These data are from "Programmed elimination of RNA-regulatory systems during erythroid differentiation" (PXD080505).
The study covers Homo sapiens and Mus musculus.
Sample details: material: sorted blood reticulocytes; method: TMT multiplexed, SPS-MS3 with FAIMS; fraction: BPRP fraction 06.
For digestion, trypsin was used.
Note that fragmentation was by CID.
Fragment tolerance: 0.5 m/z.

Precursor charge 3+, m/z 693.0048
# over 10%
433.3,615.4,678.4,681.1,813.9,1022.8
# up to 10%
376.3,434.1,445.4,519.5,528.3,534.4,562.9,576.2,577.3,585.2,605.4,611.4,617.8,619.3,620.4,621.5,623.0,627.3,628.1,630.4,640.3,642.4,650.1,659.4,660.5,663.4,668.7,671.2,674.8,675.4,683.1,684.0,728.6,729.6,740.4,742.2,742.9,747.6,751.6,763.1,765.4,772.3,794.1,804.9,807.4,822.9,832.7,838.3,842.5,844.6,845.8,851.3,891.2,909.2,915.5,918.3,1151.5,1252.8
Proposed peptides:
1. MEEGEVYAIETFGSTGK[TMT6plex] [near certain]
Calculated monoisotopic mass: 2075.9924 Da; Mass error: +0.1 ppm; Cleavages seen: 10 of 16; Order not shown by the fragments: M1-E3, G4-E5, A8-I9, T11-F12, G13-S14
Peak assignments:
- y1, 376.3
- y2, 433.3
- y8++, 528.3
- y3, 534.4
- y10++, 620.4
- b6, 675.4
- y5, 678.4
- y12++, 751.6
- b15-H2O++, 813.9
- b15++, 822.9
- b7, 838.3
- b16-H2O++, 842.5
- y14++, 844.6
- b10, 1151.5